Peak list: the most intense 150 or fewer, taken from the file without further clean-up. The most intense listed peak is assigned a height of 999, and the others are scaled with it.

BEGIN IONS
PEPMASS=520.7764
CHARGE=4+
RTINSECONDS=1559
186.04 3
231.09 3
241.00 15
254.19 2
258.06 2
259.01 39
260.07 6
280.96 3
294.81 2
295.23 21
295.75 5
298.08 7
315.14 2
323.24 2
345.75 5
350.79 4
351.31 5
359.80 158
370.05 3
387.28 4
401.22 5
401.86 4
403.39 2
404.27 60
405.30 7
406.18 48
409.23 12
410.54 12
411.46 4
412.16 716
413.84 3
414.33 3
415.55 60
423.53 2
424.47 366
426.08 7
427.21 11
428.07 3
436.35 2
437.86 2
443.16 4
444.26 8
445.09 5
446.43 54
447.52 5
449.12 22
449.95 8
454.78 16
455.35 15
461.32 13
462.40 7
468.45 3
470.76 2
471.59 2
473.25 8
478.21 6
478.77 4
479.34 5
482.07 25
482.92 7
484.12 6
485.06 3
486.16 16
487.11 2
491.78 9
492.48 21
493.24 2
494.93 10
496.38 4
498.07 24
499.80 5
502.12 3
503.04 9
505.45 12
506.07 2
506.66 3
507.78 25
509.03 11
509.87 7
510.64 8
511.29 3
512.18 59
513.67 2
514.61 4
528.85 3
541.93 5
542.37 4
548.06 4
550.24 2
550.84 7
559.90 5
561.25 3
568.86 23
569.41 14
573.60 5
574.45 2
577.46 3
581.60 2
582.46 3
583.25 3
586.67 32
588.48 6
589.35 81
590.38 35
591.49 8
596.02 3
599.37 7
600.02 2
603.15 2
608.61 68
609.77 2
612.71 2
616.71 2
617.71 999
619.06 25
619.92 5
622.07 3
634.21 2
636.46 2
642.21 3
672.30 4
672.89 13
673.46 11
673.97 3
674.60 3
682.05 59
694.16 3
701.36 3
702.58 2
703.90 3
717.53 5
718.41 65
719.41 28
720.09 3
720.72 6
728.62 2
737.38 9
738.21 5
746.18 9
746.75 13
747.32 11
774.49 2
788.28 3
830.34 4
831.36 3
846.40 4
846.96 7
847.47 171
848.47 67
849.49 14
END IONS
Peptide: [+304.2071]-VGQEEPSSAPARPASHR - 99%
Mods: a TMTpro tag on the N-terminus | Chemical formula: C81[13C]7H143N27[15N]2O29 | Bonds covered: 7 of 16 | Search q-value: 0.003 | Species: Mus musculus
Fragment ions:
- y8²⁺, 446.43
- y9²⁺, 482.07
- y11²⁺, 568.86
- y12²⁺, 617.71
- y12³⁺, 412.16
- y13²⁺, 682.05
- y14³⁺, 498.07
- b1, 404.27
- b3, 589.35
- b4, 718.41
- b4²⁺, 359.80
- b5, 847.47
- b5²⁺, 424.47
- b1 isotope, 405.30
- b3 isotope, 590.38
- b4 isotope, 719.41
- b5 isotope, 848.47

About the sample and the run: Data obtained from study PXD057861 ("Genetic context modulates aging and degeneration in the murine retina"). The origin of the sample is Mus musculus. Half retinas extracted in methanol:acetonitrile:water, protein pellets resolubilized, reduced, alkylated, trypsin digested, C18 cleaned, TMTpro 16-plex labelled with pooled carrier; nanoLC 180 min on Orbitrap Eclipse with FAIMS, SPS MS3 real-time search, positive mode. The digestion used trypsin. Tandem mass spectra were obtained on Orbitrap Eclipse by means of CID fragmentation. MS2 resolution: low (0.5 m/z tolerance).